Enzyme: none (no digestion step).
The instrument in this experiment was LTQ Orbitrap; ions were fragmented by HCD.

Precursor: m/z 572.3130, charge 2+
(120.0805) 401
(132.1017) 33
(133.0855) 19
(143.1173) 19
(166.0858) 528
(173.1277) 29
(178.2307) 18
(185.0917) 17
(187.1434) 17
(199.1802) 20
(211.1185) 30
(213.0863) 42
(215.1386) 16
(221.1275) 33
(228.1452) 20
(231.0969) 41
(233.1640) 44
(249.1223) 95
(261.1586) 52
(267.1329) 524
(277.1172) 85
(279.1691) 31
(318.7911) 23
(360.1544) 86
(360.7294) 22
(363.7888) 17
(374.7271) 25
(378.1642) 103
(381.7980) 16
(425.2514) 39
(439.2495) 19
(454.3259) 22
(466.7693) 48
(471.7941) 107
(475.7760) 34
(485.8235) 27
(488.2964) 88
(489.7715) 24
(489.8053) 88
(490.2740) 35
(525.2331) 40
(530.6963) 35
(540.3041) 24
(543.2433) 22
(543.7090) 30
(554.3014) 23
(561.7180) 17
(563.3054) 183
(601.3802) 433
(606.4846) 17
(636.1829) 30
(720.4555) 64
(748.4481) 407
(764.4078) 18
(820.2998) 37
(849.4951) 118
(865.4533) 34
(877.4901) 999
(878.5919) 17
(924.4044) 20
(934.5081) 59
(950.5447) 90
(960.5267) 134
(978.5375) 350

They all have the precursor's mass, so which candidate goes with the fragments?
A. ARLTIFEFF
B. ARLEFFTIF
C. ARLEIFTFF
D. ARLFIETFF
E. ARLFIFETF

Option: E; peptide: ARLFIFETF. Matching b and y ions: 4 for A, 7 for B, 4 for C, 7 for D and 12 for E.

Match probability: 0.99
Peaks accounted for: 120.0805 (immonium F); 166.0858 (y1); 211.1185 (b2-NH3); 213.0863 (int(ET-H2O)); 228.1452 (b2); 231.0969 (int(ET)); 233.1640 (int(LF-CO)); 249.1223 (y2-H2O); 261.1586 (int(LF)); 267.1329 (y2); 277.1172 (int(FE)); 374.7271 (b6²⁺); 378.1642 (y3-H2O); 439.2495 (b7²⁺); 488.2964 (b4); 489.7715 (b8²⁺); 525.2331 (y4-H2O); 543.2433 (y4); 563.3054 (prec-H2O²⁺); 601.3802 (b5); 720.4555 (a6); 748.4481 (b6); 849.4951 (a7); 877.4901 (b7); 950.5447 (a8); 960.5267 (b8-H2O); 978.5375 (b8)